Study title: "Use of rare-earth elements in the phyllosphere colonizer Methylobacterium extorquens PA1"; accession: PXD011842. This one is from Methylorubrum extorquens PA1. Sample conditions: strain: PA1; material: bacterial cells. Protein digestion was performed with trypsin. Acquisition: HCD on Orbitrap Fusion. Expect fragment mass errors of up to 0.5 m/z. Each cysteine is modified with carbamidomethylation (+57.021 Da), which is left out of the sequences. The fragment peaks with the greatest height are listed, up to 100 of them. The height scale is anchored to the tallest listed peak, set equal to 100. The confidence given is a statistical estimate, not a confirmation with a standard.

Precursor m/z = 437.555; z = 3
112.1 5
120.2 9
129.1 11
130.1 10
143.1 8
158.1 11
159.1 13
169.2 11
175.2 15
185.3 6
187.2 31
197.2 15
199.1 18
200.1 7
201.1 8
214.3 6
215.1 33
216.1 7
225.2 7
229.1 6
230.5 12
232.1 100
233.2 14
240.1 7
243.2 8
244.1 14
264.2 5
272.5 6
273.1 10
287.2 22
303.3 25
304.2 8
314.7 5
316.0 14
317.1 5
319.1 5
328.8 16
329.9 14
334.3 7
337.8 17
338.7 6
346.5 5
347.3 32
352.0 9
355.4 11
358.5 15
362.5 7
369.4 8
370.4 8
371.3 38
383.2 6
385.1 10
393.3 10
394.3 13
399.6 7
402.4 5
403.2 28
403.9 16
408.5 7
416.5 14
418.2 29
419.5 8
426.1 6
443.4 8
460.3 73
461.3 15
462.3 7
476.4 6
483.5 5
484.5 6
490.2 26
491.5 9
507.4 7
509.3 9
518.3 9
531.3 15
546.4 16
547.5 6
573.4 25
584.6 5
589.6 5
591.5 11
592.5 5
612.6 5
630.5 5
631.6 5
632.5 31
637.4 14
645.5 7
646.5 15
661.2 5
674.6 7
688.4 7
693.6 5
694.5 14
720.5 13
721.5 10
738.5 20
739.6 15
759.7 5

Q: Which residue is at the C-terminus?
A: The residue is arginine (R).

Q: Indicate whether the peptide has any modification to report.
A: Yes, the peptide has oxidation on M5.

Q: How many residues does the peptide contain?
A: Number of residues: 11.

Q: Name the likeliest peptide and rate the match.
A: FRGEM(ox)TILDGR, 99%

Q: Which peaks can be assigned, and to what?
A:
  175.2 y(1)
  215.1 y(2)-NH3
  232.1 y(2)
  287.2 y(5)^2 or b(2)-NH3
  337.8 y(6)^2
  347.3 y(3)
  460.3 y(4)
  461.3 y(4) M+1
  490.2 b(4)
  573.4 y(5)

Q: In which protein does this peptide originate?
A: Single-stranded DNA-binding protein (ssb, A0A2N9AS97), residues 107 to 117 (other genes whose proteins hold it: 1).

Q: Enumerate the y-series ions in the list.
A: y1, y2, y3, y4, y5 and y6.

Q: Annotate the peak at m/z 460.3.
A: The ion y(4) gives the peak at m/z 460.3; it corresponds to the last 4 residues (LDGR), charge 1+.

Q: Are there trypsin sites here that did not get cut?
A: 1 in total, after R2.